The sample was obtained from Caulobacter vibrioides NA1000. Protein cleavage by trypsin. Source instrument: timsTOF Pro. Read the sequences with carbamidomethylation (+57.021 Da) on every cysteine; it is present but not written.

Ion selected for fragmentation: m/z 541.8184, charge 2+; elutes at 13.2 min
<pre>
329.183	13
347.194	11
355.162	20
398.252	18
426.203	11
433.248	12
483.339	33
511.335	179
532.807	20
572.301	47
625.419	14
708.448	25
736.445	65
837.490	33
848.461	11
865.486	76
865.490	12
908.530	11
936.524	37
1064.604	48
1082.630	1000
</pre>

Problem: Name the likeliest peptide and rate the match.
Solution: RVAALPQEAK (secure, 99%)

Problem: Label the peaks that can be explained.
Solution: precursor = 1082.630, b5 = 511.335, b7 = 736.445, y5 = 572.301, b9 = 936.524, a8 = 837.490, a5 = 483.339, a7 = 708.448, precursor-H2O(2+) = 532.807, int. PQE = 355.162, b4 = 398.252, y3-H2O = 329.183, b8 = 865.490, b8(2+) = 433.248, y9-H2O = 908.530, y3 = 347.194, b8-NH3 = 848.461

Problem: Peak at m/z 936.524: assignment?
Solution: m/z 936.524 is b9: the first 9 residues (RVAALPQEA), charge 1+.